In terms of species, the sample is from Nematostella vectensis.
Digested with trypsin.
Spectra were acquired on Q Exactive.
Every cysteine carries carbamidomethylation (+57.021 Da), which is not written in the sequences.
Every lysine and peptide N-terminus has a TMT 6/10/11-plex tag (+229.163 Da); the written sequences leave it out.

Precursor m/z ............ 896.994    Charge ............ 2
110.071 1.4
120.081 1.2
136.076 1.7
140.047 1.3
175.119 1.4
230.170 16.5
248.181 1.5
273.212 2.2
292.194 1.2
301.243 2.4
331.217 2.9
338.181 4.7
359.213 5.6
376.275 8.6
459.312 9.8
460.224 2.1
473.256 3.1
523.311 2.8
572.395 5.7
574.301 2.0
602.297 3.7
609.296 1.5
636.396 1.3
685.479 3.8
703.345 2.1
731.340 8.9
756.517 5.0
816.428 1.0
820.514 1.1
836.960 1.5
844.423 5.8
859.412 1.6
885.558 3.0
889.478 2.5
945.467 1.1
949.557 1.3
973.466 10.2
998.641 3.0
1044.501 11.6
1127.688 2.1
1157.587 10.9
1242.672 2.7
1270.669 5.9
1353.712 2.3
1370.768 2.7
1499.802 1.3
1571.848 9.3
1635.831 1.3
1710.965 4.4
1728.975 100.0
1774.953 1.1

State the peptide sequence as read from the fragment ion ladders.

The precursor m/z of 896.994 at charge 2+ translates to a neutral mass of 1791.973 Da.

Stepping through the y ions from the C-terminus, beginning from water plus a proton (19.018):
y1 376.275: +357.257 = K(+229.16)
y2 523.311: +147.036 = M(+15.99)
y3 636.396: +113.085 = L/I
y5 820.514: +184.118 = maybe A + L/I; order not shown
y6 949.557: +129.043 = E
Gap from the last y ion to MH+: 843.42 = an unresolved gap

Stepping through the b ions from the N-terminus, beginning from a proton (1.007):
b1 359.213: +358.206 = E with the terminal +229.16
b2 473.256: +114.043 = N
b3 602.297: +129.041 = E
b4 731.340: +129.043 = E
b5 844.423: +113.083 = L/I
b6 973.466: +129.043 = E
b7 1044.501: +71.035 = A
b8 1157.587: +113.086 = L/I
b9 1270.669: +113.082 = L/I
Step from the last b ion to MH+ less water: 504.30 = maybe K(+229.16) + M(+15.99); order not shown

The peptide in the match is ENEELEALIM[Oxidation]K, at 1791.969 Da by calculation. The mass differences alone cannot distinguish L from I.

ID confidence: very high, 99%
Labelled peaks:
376.275,y(1)
523.311,y(2)
636.396,y(3)
820.514,y(5)
949.557,y(6)
359.213,b(1)
473.256,b(2)
602.297,b(3)
731.340,b(4)
844.423,b(5)
973.466,b(6)
1044.501,b(7)
1157.587,b(8)
1270.669,b(9)
459.312,y(2)-CH4SO
572.395,y(3)-CH4SO
685.479,y(4)-CH4SO
756.517,y(5)-CH4SO
885.558,y(6)-CH4SO
998.641,y(7)-CH4SO
1127.688,y(8)-CH4SO
1370.768,y(10)-CH4SO
1353.712,b(10)-CH4SO
331.217,a(1)
574.301,a(3)
703.345,a(4)
816.428,a(5)
945.467,a(6)
1242.672,a(9)
230.170,tag ion